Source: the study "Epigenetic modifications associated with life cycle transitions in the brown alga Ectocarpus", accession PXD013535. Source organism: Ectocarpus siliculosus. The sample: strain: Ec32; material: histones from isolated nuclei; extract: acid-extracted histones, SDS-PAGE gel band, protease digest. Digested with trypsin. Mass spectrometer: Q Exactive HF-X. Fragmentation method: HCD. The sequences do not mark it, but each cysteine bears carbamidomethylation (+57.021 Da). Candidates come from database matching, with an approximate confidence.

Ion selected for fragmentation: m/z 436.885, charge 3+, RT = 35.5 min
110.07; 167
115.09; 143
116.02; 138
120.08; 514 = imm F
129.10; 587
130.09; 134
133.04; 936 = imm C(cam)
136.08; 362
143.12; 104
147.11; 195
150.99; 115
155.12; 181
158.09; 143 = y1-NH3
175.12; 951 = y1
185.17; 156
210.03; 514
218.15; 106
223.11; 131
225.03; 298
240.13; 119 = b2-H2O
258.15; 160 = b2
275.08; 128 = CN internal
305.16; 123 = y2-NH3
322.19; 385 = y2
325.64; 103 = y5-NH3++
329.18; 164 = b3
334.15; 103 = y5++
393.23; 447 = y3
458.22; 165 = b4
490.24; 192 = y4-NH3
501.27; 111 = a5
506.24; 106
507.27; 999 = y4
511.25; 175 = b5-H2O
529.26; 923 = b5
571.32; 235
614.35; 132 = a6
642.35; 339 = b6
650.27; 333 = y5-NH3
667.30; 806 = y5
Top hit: KEAEALCNAFR
How sure: 99%
Modifications: only the fixed ones
Chemical formula: C55H89N17O18S
Monoisotopic mass: 1307.6292 Da
Cleavages seen: 9 of 10
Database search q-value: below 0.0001
Species: Ectocarpus siliculosus